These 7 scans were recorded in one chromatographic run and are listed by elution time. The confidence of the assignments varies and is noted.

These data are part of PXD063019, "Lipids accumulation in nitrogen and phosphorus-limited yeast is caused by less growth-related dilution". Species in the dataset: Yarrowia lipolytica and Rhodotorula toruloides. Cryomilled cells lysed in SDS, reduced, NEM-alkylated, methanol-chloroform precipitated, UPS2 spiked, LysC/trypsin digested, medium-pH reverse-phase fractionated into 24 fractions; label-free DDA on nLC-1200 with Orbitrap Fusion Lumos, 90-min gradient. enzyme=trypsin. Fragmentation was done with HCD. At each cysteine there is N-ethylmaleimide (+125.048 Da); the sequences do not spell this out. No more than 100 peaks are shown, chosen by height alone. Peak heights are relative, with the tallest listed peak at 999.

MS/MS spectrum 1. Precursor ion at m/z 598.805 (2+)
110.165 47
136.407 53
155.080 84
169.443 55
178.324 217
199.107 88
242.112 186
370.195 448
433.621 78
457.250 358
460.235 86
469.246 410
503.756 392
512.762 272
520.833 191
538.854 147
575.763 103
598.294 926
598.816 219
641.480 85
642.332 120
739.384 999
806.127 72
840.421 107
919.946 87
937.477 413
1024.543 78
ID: ATSPTPGQPGAGR
Est. probability: 98%
Other possibilities: none
Mods: none | Calculated monoisotopic mass: 1195.5945 Da
Peak assignments:
b2-H2O	155.080
int PT	199.107
b3-H2O	242.112
y8^2	370.195
y5	457.250
y10-H2O^2	460.235
y10^2	469.246
y11-H2O^2	503.756
y11^2	512.762
y7	642.332
y8	739.384
y9	840.421
y10	937.477

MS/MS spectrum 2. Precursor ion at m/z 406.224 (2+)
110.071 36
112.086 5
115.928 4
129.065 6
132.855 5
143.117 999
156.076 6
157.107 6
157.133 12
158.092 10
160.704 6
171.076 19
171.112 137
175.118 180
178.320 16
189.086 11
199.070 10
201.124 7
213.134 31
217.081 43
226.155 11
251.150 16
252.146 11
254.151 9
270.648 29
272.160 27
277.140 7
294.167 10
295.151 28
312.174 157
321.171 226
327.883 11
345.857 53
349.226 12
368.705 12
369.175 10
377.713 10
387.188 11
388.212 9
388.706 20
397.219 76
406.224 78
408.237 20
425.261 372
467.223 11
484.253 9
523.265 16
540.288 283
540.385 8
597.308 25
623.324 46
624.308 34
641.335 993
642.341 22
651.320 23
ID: GITDLHR
Est. probability: 95%
Other possibilities: none
Mods: none | Calculated monoisotopic mass: 810.4348 Da
Peak assignments:
immonium H	110.071
immonium R-NH3	112.086
a2	143.117
y1-H2O	157.107
y1-NH3	158.092
b2	171.112
y1	175.118
int TD-CO	189.086
int TD-H2O	199.070
int TD	217.081
int LH	251.150
b3-H2O	254.151
y4^2	270.648
b3	272.160
y2-H2O	294.167
y2-NH3	295.151
y2	312.174
y5^2	321.171
y6-H2O^2	368.705
b4-H2O	369.175
y6^2	377.713
b4	387.188
precursor-H2O^2	397.219
precursor^2	406.224
y3-NH3	408.237
y3	425.261
int TDLH	467.223
y4-NH3	523.265
y4	540.288
y5-H2O	623.324
y5-NH3	624.308
y5	641.335
y5 13C	642.341

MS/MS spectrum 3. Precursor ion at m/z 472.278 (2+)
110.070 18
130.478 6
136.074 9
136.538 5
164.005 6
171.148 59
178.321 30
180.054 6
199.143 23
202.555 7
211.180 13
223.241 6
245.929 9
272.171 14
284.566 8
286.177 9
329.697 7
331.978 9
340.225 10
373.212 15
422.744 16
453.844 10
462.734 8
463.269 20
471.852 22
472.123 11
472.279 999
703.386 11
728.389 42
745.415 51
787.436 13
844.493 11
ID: VVSMVRPR
Est. probability: 60%
Other possibilities: other - 40%
Peak assignments:
a2	171.148
b2	199.143
y2	272.171
b3	286.177
y5^2	329.697
y6^2	373.212
y7^2	422.744
precursor-H2O^2	463.269
precursor^2	472.279
y6-NH3	728.389
y6	745.415
y7	844.493

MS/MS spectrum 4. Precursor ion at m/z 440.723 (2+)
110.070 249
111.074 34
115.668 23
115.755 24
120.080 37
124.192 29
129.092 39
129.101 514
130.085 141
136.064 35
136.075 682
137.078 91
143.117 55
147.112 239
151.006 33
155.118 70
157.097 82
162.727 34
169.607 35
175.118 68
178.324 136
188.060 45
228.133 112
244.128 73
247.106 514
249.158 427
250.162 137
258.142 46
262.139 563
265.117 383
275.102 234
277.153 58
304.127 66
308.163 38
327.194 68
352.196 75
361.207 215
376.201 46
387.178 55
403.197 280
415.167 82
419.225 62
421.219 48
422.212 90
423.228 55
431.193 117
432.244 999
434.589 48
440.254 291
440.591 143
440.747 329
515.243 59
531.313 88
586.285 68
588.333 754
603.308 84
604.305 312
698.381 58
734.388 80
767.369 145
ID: EYGVAVDK
Est. probability: 99%
Other possibilities: none
Mods: none | Calculated monoisotopic mass: 879.4338 Da
Peak assignments:
y1-H2O	129.101
y1-NH3	130.085
immonium Y	136.075
immonium Y 13C	137.078
y1	147.112
int GV	157.097
int GVA	228.133
y2-H2O	244.128
y2	262.139
a2	265.117
b2-H2O	275.102
y3	361.207
y7^2	376.201
b4-H2O	431.193
y4	432.244
y5	531.313
y6	588.333

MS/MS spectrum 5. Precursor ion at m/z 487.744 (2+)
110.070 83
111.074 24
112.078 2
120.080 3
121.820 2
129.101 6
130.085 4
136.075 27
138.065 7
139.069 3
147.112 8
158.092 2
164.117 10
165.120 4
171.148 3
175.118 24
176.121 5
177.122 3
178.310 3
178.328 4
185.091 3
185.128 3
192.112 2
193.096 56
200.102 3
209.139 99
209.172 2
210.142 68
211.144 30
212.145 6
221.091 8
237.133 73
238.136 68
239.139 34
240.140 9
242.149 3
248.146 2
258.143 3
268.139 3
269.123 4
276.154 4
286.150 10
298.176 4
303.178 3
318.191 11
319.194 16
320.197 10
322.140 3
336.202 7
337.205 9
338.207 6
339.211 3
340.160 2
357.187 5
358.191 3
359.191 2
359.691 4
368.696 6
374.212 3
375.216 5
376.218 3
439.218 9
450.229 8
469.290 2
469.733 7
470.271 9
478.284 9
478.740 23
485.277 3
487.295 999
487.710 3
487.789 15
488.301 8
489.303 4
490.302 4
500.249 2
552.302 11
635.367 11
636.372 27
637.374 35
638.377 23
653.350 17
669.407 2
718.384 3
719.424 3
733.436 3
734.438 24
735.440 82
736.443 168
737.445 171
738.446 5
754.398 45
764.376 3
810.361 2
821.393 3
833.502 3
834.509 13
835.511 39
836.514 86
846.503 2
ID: GYTTLYEK
Est. probability: 90%
Other possibilities: none
Mods: none | Calculated monoisotopic mass: 973.4757 Da
Peak assignments:
y1-H2O	129.101
y1-NH3	130.085
immonium Y	136.075
y1	147.112
a2	193.096
b2	221.091
y2-H2O	258.143
y4-NH3^2	268.139
y2	276.154
b3	322.140
y6-H2O^2	368.696
y3	439.218
y7-H2O^2	450.229
precursor-H2O^2	478.740
y4	552.302
y5	653.350
y6	754.398
b7-H2O	810.361

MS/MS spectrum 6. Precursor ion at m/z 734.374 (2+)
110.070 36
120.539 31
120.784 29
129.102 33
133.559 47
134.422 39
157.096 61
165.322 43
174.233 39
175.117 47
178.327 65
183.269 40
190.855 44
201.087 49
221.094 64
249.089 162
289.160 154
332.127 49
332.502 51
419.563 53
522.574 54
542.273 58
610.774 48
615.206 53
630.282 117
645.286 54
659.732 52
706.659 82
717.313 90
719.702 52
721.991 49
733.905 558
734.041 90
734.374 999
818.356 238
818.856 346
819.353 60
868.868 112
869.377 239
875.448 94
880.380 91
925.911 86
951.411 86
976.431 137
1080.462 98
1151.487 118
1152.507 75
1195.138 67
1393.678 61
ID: unidentified
Part of the spectrum fits: M[Oxidation]TTLTPSYHAEAYSPEDNR/3 at m/z 733.66, with y1 175.117, b2 249.089, y2 289.160, y5 630.282, y6 717.313, y7 880.380, y8 951.411, y9 1080.462

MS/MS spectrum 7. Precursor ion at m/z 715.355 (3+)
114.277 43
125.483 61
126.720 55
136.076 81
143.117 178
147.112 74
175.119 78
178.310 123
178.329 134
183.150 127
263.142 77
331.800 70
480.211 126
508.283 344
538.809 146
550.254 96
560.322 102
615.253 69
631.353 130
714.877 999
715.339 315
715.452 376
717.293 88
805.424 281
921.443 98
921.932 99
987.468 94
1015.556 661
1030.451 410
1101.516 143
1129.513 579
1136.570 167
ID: EASEREEGAAVPISSAGGLSAR
Est. probability: 90%
Other possibilities: none
Mods: none | Calculated monoisotopic mass: 2143.0505 Da | Source protein: protein O-GlcNAc transferase (FGENESH: predicted gene_9.446, A0A0K3CHU9)
Peak assignments:
y1	175.119
b9^2	480.211
y11^2	508.283
y6	560.322
y7	631.353
y9	805.424
y11	1015.556
b10	1030.451
b11	1129.513